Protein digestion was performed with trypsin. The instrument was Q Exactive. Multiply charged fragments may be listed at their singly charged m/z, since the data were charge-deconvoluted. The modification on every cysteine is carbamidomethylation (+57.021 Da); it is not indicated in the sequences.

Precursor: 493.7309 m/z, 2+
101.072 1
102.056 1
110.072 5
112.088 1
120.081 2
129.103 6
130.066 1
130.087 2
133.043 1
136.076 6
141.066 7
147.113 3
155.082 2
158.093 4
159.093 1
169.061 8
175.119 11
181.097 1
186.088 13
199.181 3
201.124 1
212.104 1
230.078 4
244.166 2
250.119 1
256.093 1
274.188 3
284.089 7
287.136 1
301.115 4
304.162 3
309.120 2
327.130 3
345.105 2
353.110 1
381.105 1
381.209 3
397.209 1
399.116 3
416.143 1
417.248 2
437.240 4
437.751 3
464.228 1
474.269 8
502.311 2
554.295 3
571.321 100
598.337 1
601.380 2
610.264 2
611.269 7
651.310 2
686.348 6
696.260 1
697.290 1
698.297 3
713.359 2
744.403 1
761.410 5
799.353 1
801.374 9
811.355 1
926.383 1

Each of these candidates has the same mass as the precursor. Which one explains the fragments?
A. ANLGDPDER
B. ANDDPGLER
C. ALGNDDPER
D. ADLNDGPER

B
Matched fragment ions of the b and y series: 4 for A, 10 for B, 2 for C and 3 for D.

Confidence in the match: 0.99
Marked peaks: 102.06 (E immonium), 112.09 (R-NH3 immonium), 155.08 (int(PG)), 158.09 (a(2)), 169.06 (b(2)-NH3), 175.12 (y(1)), 186.09 (b(2)), 230.08 (int(ND)), 284.09 (b(3)-NH3), 287.14 (y(2)-NH3), 301.12 (b(3)), 304.16 (y(2)), 345.11 (int(NDD)), 397.21 (int(PGLE)), 399.12 (b(4)-NH3), 416.14 (b(4)), 417.25 (y(3)), 474.27 (y(4)), 554.30 (y(5)-NH3), 571.32 (y(5)), 686.35 (y(6)), 801.37 (y(7))